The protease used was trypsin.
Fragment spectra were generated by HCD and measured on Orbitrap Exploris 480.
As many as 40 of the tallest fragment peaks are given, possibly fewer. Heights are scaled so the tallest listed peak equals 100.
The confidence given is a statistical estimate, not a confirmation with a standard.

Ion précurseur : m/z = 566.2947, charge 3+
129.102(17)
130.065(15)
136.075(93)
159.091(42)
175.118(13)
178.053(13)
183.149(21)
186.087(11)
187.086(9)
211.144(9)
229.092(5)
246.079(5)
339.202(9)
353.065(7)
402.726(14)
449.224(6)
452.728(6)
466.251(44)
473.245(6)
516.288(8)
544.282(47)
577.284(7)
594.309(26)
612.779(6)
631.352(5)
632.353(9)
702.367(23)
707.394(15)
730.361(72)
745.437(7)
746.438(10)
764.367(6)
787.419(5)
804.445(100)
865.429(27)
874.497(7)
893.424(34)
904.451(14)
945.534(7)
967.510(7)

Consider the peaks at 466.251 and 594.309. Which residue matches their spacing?
The distance between the peaks is 128.058, which fits the residue mass of glutamine (Q), 128.059.

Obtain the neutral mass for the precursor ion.
1695.862 Da, found by subtracting 1.00728 from the m/z and multiplying the difference by 3.

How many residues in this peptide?
Number of residues: 15.

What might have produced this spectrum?
RASSAAWYPIQPGHR (firm, 99%)

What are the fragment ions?
y1: 175.118
y4: 466.251
y5: 594.309
y6: 707.394
y7: 804.445
y7²⁺: 402.726
y8: 967.510
b5: 473.245
b6: 544.282
b7: 730.361
b8: 893.424
y4-NH3: 449.224
y5-NH3: 577.284
y7-NH3: 787.419
a6: 516.288
a7: 702.367
a8: 865.429
PI-CO internal: 183.149
PI internal: 211.144
PIQ internal: 339.202
Imm-Y: 136.075
Imm-W: 159.091